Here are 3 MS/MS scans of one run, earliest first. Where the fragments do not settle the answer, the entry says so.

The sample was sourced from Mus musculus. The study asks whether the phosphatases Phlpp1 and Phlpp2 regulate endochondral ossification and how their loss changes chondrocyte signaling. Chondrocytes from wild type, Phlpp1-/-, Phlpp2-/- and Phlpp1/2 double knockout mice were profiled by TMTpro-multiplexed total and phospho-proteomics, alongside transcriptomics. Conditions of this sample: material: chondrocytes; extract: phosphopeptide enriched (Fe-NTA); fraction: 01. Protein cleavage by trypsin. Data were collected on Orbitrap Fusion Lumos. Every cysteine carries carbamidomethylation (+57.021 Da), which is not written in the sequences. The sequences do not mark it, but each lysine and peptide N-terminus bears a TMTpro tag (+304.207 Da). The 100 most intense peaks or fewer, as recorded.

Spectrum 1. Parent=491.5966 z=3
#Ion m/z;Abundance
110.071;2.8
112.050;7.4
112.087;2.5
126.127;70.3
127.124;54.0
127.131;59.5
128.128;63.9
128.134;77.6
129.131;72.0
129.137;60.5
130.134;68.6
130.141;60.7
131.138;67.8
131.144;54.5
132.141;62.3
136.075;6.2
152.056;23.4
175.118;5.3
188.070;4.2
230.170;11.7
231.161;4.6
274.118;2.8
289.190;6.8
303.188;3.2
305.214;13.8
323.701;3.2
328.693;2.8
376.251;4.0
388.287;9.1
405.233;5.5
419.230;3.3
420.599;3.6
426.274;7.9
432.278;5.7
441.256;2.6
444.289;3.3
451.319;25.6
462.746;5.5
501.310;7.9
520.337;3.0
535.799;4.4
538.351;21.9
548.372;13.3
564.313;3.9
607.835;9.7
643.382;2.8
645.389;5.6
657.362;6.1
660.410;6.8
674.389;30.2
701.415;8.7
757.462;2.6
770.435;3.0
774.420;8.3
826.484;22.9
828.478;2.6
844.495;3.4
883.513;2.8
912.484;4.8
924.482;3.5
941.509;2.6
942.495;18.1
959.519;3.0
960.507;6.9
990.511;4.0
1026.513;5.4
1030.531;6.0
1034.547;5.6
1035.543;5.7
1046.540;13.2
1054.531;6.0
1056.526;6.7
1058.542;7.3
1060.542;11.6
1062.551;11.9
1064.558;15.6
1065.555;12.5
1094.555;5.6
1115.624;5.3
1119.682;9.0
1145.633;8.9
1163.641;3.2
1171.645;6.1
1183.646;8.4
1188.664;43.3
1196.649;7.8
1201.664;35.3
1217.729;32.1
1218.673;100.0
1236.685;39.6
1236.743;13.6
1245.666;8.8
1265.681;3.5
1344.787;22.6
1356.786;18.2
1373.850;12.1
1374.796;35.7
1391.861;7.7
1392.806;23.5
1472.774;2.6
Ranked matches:
#1 RGSS(ph)YSK | 85%
#2 RGS(ph)SYSK | 5%
Assigned peaks (first sequence): 451.32 is y1; 538.35 is y2; 701.42 is y3; 231.16 is b1++; 303.19 is b3++; 520.34 is y2-H2O; 770.44 is y4-H3PO4; 501.31 is b2-NH3; 674.39 is b4-H3PO4; 419.23 is b5-H3PO4++; 924.48 is b6-H3PO4; 462.75 is b6-H3PO4++; 1472.77 is precursor; 112.09 is immonium R-NH3; 136.08 is immonium Y; 305.21 is cleaved tag; 126.13 is tag reporter; 127.12 is tag reporter; 127.13 is tag reporter; 128.13 is tag reporter; 128.13 is tag reporter; 129.13 is tag reporter; 129.14 is tag reporter; 130.13 is tag reporter; 130.14 is tag reporter; 131.14 is tag reporter; 131.14 is tag reporter; 132.14 is tag reporter

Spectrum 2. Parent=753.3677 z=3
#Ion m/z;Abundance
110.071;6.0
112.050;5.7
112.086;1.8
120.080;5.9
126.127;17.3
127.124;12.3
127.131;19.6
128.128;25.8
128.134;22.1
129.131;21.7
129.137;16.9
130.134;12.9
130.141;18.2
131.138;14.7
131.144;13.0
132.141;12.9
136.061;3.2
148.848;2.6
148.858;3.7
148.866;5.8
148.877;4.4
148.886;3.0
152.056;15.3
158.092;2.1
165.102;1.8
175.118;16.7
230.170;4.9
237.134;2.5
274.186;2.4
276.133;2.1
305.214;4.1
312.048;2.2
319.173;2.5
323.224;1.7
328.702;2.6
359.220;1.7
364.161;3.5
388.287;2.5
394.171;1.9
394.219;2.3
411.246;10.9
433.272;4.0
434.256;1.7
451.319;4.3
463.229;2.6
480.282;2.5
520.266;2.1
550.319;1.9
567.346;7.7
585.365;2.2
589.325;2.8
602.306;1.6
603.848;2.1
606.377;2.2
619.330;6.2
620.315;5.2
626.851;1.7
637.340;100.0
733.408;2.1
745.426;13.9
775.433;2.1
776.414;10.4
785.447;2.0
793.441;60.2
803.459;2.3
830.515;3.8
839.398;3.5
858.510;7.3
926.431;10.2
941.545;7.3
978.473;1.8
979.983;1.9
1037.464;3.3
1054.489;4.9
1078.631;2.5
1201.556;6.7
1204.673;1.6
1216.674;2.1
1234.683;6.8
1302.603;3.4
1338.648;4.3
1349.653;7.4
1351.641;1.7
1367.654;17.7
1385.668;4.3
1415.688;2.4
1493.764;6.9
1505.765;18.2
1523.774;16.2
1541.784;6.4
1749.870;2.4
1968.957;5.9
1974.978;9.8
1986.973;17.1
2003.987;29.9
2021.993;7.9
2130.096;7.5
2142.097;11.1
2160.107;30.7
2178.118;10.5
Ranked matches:
#1 RQSS(ph)LTFQSSDPEHVR | 65%
#2 RQS(ph)SLTFQSSDPEHVR | 30%
Assigned peaks (first sequence): 175.12 is y1; 274.19 is y2; 411.25 is y3; 637.34 is y5; 319.17 is y5++; 839.40 is y7; 926.43 is y8; 1054.49 is y9; 1201.56 is y10; 1302.60 is y11; 1415.69 is y12; 158.09 is y1-NH3; 394.22 is y3-NH3; 619.33 is y5-H2O; 620.32 is y5-NH3; 1037.46 is y9-NH3; 745.43 is b4-H3PO4; 858.51 is b5-H3PO4; 480.28 is b6-H3PO4++; 520.27 is b6-H2O++; 1234.68 is b8-H3PO4; 1523.77 is b11-H3PO4; 1749.87 is b13-H3PO4; 364.16 is internal PEH; 463.23 is internal PEHV; 110.07 is immonium H; 112.09 is immonium R-NH3; 120.08 is immonium F; 305.21 is cleaved tag; 126.13 is tag reporter; 127.12 is tag reporter; 127.13 is tag reporter; 128.13 is tag reporter; 128.13 is tag reporter; 129.13 is tag reporter; 129.14 is tag reporter; 130.13 is tag reporter; 130.14 is tag reporter; 131.14 is tag reporter; 131.14 is tag reporter; 132.14 is tag reporter

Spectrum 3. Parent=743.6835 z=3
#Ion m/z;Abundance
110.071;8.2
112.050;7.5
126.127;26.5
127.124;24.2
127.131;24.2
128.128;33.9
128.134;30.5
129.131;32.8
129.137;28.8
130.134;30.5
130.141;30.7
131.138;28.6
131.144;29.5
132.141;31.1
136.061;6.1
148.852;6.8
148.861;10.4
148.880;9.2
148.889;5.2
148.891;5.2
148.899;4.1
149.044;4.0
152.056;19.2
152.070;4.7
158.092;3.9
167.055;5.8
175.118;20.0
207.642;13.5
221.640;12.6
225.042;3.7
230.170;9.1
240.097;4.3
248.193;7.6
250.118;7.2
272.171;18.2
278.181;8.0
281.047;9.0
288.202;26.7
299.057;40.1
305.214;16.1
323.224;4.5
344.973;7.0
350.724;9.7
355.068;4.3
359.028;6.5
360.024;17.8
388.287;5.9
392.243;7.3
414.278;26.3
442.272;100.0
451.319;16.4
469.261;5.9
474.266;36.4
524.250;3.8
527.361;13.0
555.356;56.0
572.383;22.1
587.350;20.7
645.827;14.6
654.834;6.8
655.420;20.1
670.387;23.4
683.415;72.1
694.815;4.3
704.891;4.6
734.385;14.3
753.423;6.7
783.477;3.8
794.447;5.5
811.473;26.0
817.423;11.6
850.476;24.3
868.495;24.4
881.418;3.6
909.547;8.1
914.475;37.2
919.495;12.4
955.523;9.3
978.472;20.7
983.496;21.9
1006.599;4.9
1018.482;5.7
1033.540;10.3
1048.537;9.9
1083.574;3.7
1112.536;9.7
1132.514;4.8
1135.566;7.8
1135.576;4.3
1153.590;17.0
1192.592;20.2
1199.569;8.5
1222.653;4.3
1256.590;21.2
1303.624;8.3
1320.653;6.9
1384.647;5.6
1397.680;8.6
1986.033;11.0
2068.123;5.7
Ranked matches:
#1 HLQQGSES(ph)PM(ox)M(ox)IGELR | 95%
#2 HLQQGS(ph)ESPM(ox)M(ox)IGELR | 5%
Assigned peaks (first sequence): 175.12 is y1; 288.20 is y2; 474.27 is y4; 587.35 is y5; 734.39 is y6; 881.42 is y7; 978.47 is y8; 442.27 is b1; 221.64 is b1++; 555.36 is b2; 278.18 is b2++; 683.42 is b3; 811.47 is b4; 868.50 is b5; 955.52 is b6; 158.09 is y1-NH3; 670.39 is y6-CH4SO; 817.42 is y7-CH4SO; 914.48 is y8-CH4SO; 524.25 is y9-H3PO4++; 794.45 is b4-NH3; 850.48 is b5-H2O; 469.26 is b6-H2O++; 1153.59 is b8-H3PO4; 1397.68 is b10-H3PO4; 414.28 is a1; 527.36 is a2; 655.42 is a3; 783.48 is a4; 110.07 is immonium H; 305.21 is cleaved tag; 126.13 is tag reporter; 127.12 is tag reporter; 127.13 is tag reporter; 128.13 is tag reporter; 128.13 is tag reporter; 129.13 is tag reporter; 129.14 is tag reporter; 130.13 is tag reporter; 130.14 is tag reporter; 131.14 is tag reporter; 131.14 is tag reporter; 132.14 is tag reporter